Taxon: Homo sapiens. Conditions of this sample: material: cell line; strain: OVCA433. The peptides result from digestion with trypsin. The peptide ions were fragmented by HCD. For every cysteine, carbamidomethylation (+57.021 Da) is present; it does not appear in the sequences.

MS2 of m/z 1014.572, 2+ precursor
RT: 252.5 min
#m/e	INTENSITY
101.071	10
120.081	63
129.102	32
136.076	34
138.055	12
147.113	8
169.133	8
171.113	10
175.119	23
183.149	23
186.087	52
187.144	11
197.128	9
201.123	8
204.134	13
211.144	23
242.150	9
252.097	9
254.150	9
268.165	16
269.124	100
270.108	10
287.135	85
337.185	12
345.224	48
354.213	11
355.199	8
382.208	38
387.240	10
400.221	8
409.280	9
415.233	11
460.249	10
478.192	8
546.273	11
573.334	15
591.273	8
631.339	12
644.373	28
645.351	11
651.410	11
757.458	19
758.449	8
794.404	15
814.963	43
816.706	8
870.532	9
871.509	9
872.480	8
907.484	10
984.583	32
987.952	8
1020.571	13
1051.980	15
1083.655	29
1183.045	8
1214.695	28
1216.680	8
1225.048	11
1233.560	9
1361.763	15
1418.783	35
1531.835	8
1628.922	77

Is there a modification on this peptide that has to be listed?
Nope.

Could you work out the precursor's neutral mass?
2027.129 Da = 2 × (m/z − 1.00728).

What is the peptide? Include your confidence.
GQTLPLGFMVNLLALDGLR [secure, 99%]

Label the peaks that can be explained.
175.119 -> y1; 345.224 -> y3; 460.249 -> y4; 573.334 -> y5; 644.373 -> y6; 757.458 -> y7; 870.532 -> y8; 984.583 -> y9; 1083.655 -> y10; 1214.695 -> y11; 1361.763 -> y12; 1418.783 -> y13; 1628.922 -> y15; 814.963 -> y15^2; 871.509 -> y16^2; 186.087 -> b2; 287.135 -> b3; 400.221 -> b4; 269.124 -> b3-H2O; 270.108 -> b3-NH3; 382.208 -> b4-H2O; 171.113 -> int. LG; 183.149 -> int. LP-CO; 211.144 -> int. LP; 268.165 -> int. PLG; 415.233 -> int. PLGF; 546.273 -> int. PLGFM; 101.071 -> immonium Q; 120.081 -> immonium F

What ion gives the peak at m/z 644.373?
The signal at m/z 644.373 is annotated y6: the last 6 residues (ALDGLR), charge 1+.